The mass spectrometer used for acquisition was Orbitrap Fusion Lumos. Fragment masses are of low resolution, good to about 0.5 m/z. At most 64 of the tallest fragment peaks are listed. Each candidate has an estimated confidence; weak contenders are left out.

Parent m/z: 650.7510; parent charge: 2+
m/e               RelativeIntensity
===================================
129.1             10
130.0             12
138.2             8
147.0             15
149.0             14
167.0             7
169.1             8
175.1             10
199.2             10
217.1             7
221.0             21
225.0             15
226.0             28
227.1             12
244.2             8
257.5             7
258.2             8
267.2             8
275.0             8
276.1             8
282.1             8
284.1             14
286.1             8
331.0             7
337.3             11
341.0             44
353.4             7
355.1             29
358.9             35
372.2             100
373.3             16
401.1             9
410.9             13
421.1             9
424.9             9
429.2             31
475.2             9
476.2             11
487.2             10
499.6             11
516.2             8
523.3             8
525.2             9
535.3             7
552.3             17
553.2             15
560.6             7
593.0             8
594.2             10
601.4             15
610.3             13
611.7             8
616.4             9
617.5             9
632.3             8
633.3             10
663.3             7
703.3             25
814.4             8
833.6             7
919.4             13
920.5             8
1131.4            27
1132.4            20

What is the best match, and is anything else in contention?
  VS[Phospho]DSESEDPQK (0.98)

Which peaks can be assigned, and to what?
y1-H2O 129.1
y1-NH3 130.0
y1 147.0
b2-H3PO4 169.1
y2-NH3 258.2
b2 267.2
y2 275.0
b3-H3PO4 284.1
y3-NH3 355.1
b7-H3PO4++ 358.9
y3 372.2
y3 M+1 373.3
y4 487.2
y10-H3PO4++ 552.3
y10++ 601.4
y5 616.4
y6 703.3
b7 or y7-H2O 814.4
y8 919.4
y8 M+1 920.5

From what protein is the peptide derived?
Protein IWS1 homolog (Iws1, Q8C1D8), residues 247 to 257.

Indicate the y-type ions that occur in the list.
y1, y2, y3, y4, y5, y6, y8 and y10.

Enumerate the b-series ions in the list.
b2.